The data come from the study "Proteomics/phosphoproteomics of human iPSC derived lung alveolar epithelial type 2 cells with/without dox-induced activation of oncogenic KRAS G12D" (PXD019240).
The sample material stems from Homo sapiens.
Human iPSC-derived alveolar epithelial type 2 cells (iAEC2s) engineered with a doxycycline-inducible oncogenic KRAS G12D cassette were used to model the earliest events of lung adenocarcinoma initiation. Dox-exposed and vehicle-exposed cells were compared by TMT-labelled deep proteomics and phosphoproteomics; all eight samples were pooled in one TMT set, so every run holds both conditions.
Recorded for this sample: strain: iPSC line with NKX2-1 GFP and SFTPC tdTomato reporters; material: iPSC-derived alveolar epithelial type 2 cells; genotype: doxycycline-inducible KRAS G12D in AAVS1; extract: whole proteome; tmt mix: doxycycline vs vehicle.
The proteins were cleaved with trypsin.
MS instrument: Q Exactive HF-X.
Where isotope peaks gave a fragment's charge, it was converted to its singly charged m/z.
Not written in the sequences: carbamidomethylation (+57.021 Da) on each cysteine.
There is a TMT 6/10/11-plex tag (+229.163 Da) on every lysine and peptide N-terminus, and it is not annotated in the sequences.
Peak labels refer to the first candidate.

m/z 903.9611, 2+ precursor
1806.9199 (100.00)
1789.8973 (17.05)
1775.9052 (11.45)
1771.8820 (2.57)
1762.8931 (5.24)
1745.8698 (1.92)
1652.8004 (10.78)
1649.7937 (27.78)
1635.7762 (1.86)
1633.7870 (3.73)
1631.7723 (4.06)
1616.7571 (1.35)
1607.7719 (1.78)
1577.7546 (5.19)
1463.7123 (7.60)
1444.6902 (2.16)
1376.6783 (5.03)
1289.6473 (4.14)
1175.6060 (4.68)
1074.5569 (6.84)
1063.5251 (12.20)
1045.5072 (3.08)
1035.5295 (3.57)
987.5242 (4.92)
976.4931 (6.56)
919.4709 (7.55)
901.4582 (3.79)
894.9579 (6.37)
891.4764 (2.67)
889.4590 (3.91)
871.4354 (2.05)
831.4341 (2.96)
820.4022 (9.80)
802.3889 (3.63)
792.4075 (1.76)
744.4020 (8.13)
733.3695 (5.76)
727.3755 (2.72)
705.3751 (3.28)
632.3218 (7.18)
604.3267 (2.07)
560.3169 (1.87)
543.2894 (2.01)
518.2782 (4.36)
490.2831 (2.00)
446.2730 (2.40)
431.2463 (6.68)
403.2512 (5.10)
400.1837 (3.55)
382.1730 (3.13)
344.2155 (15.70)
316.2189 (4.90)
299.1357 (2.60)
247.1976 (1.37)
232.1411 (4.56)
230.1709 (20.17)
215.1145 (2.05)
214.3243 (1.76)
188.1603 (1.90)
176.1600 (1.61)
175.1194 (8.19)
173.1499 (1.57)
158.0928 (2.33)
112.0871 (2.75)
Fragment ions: 175.1194 y1 | 232.1411 y2 | 446.2730 y4 | 560.3169 y5 | 744.4020 y7 | 831.4341 y8 | 987.5242 y10 | 1074.5569 y11 | 1175.6060 y12 | 1289.6473 y13 | 1376.6783 y14 | 1463.7123 y15 | 344.2155 b1 | 431.2463 b2 | 518.2782 b3 | 632.3218 b4 | 733.3695 b5 | 820.4022 b6 | 919.4709 b7 | 976.4931 b8 | 1063.5251 b9 | 158.0928 y1-NH3 | 215.1145 y2-NH3 | 543.2894 y5-NH3 | 727.3755 y7-NH3 | 871.4354 y9-NH3 | 802.3889 b6-H2O | 901.4582 b7-H2O | 1045.5072 b9-H2O | 1444.6902 b13-H2O | 316.2189 a1 | 403.2512 a2 | 490.2831 a3 | 604.3267 a4 | 705.3751 a5 | 792.4075 a6 | 891.4764 a7 | 1035.5295 a9 | 894.9579 p-H2O++ | 1806.9199 p | 299.1357 int PSN | 400.1837 int PSNT | 112.0871 imm. R-NH3 | 230.1709 cleaved tag
Proposed peptide: NSSNTSVGSPSNTIGR
Reliability: firm
PTMs: only the fixed ones
Formula: C69[13C]4H124N23[15N]O29
Mass error: +0.3 ppm
Bonds covered: 13 of 15
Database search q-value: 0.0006
Protein match: CLIP-associating protein 1 (CLASP1, Q7Z460)
Position in protein: 1083-1098
Organism: Homo sapiens
Neutral mass: 1805.908 Da